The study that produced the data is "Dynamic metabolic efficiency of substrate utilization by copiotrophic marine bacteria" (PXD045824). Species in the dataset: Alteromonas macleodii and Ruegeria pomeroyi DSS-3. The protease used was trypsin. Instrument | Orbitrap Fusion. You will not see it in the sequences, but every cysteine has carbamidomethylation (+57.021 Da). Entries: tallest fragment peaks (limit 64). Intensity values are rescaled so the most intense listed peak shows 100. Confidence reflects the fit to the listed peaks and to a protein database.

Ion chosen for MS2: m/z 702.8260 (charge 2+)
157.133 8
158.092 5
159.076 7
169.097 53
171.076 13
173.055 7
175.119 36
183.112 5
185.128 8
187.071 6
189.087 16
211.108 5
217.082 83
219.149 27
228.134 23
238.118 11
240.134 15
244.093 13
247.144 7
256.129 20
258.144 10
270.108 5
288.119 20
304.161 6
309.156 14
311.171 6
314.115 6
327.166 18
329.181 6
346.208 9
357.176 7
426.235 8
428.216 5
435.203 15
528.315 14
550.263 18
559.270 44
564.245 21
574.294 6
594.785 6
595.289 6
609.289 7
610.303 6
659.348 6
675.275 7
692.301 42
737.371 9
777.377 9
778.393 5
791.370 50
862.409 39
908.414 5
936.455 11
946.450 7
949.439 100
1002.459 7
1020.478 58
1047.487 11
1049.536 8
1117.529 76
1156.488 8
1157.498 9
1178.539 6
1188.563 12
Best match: TDAPASAVQEMER
Certainty: near certain, 99%
Elemental formula: C56H93N17O23S; Monoisotopic mass: 1403.6351 Da; Matched intensity: 75%; Bond coverage: 11 of 12; From protein: Small ribosomal subunit protein bS6 (rpsF, Q5LR50); Residues: 65-77; Species: Ruegeria pomeroyi; Stretches of unproven order: T1-D2
Marked peaks:
158.092 → y1-NH3
159.076 → int. AS
169.097 → int. AP
175.119 → y1
187.071 → int. DA
189.087 → a2
217.082 → b2
238.118 → int. PAS-H2O
240.134 → int. APA
256.129 → int. PAS
258.144 → int. SAV
270.108 → b3-H2O
288.119 → b3
304.161 → y2
327.166 → int. APAS
329.181 → int. ASAV
357.176 → int. VQE
426.235 → int. PASAV
428.216 → int. AVQE
435.203 → y3
550.263 → y10-H2O++
559.270 → y10++
564.245 → y4
594.785 → y11++
595.289 → y11++ iso1
675.275 → y5-NH3
692.301 → y5
791.370 → y6
862.409 → y7
949.439 → y8
1002.459 → y9-H2O
1020.478 → y9
1117.529 → y10
1188.563 → y11
Probable second peptide in the scan: INMTDDADAIAQK (2+), giving b2 228.134, y3 346.208, y9 946.450, y10 1047.487, y11 1178.539